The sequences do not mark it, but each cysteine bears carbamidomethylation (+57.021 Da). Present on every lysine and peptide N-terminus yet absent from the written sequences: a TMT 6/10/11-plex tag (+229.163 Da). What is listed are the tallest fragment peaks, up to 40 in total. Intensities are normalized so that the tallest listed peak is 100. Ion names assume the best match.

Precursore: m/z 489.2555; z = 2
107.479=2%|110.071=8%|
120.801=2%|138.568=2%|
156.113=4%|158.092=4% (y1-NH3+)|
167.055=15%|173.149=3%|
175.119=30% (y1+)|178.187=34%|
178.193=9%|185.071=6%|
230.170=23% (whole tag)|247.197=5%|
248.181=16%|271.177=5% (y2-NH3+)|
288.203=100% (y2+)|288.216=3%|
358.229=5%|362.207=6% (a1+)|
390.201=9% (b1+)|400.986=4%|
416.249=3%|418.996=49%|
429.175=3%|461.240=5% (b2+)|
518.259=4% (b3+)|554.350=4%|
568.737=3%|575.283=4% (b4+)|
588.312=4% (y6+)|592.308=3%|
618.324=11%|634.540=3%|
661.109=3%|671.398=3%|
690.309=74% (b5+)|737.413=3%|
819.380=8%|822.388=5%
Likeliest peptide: CAGGDIR 99%
Mods: only the fixed ones; Matched intensity: 55%; Bond coverage: 6 of 6; Observed mass: 976.496 Da; Specificity: one end was not made by the enzyme; Residues whose order the peaks leave open: none

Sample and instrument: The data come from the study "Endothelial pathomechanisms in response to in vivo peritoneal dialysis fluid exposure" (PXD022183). The sample is from Homo sapiens. The proteins underwent trypsin digestion. Run on Q Exactive, fragmented with HCD.